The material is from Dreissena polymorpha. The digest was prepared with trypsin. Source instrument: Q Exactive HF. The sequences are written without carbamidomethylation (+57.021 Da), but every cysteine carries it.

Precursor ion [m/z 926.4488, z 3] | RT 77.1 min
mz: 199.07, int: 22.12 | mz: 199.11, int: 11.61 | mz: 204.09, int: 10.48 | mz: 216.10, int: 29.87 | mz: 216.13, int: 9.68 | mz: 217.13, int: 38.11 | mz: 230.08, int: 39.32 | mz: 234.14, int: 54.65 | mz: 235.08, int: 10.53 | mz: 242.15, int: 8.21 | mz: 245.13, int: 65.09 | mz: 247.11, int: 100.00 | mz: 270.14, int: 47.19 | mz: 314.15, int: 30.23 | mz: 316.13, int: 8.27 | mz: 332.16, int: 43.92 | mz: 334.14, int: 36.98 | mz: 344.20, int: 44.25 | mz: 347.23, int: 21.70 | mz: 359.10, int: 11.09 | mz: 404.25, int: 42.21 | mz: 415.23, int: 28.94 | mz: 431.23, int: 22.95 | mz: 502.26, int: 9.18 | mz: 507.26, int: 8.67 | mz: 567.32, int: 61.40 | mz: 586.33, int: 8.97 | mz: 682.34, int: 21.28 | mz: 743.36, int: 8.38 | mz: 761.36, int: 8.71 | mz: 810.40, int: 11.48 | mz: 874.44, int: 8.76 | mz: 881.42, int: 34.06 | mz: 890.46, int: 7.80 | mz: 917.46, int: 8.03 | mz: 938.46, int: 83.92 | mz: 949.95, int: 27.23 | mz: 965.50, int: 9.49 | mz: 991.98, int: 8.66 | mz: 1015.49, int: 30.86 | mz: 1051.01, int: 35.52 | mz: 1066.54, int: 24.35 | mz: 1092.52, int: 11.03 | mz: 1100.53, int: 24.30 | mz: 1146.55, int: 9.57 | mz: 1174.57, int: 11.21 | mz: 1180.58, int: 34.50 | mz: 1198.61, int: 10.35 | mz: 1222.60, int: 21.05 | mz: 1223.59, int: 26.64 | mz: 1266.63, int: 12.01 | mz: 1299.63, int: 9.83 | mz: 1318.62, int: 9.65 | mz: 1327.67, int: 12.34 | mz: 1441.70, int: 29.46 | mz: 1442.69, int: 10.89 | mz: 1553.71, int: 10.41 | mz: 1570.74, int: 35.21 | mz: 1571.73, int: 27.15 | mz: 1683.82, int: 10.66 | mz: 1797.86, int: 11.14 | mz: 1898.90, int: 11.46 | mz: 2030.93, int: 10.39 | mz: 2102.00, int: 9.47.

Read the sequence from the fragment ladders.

The neutral mass of the precursor (m/z 926.4488, 3+) is 2776.325 Da.

Stepping through the y ions from the C-terminus, beginning from water plus a proton (19.018):
y2 234.14: +215.12 = possibly K + S (order not shown)
y3 347.23: +113.09 = L/I
y4 404.25: +57.02 = G
y5 567.32: +163.07 = Y
y6 682.34: +115.02 = D
y7 810.40: +128.06 = Q
y8 881.42: +71.02 = A
y9 938.46: +57.04 = G
y10 1066.54: +128.08 = K
y11 1180.58: +114.04 = N
y12 1327.67: +147.09 = F
y13 1441.70: +114.03 = N
y14 1570.74: +129.04 = E
y15 1683.82: +113.08 = L/I
y16 1797.86: +114.04 = N
y17 1898.90: +101.04 = T
The gap from the last y ion to the whole peptide (MH+) is 878.43, which corresponds to a gap of unknown composition

Reading the b ions from the N-terminus, with a proton (1.007) as the start:
b2 247.11: +246.10 = possibly M(+15.99) + V (order not shown)
b3 334.14: +87.03 = S

Given the precursor mass, the b ion at 334.14 and the y ion at 1898.90 break bonds that are 545.30 apart: a gap of unknown composition

Reading, N- to C-terminus: [246.10]S[545.30]TNLENFNKGAQDYGL[215.12] (unresolved stretches are given as masses). Each L may be isoleucine.

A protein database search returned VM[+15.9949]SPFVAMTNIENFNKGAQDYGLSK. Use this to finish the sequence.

VM[+15.9949] weighs 246.104, for the gap of 246.10.
PFVAM weighs 545.267, for the gap of 545.30.
SK weighs 215.127, for the gap of 215.12.
Whole peptide: calculated 2776.320 Da, measured 2776.325.

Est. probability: 99%
Ion assignments: y2 +SK = 234.14 | y3 +L = 347.23 | y4 +G = 404.25 | y5 +Y = 567.32 | y6 +D = 682.34 | y7 +Q = 810.40 | y8 +A = 881.42 | y9 +G = 938.46 | y10 +K = 1066.54 | y11 +N = 1180.58 | y12 +F = 1327.67 | y13 +N = 1441.70 | y14 +E = 1570.74 | y15 +I = 1683.82 | y16 +N = 1797.86 | y17 +T = 1898.90 | y17++ = 949.95 | y18++ +M = 1015.49 | y19++ +A = 1051.01 | y20++ +V = 1100.53 | y22++ +PF = 1222.60 | b2 +VM[+15.9949] = 247.11 | b3 +S = 334.14 | y2-H2O = 216.13 | y14-NH3 = 1553.71 | b3-CH4SO = 270.14 | b3-H2O = 316.13 | b12-H2O = 1318.62 | internal TN = 216.10 | internal PF-CO = 217.13 | internal M[+15.9949]S = 235.08 | internal PF = 245.13 | internal SPF-H2O = 314.15 | internal SPF = 332.16 | internal PFV = 344.20 | internal PFVA = 415.23 | internal SPFV = 431.23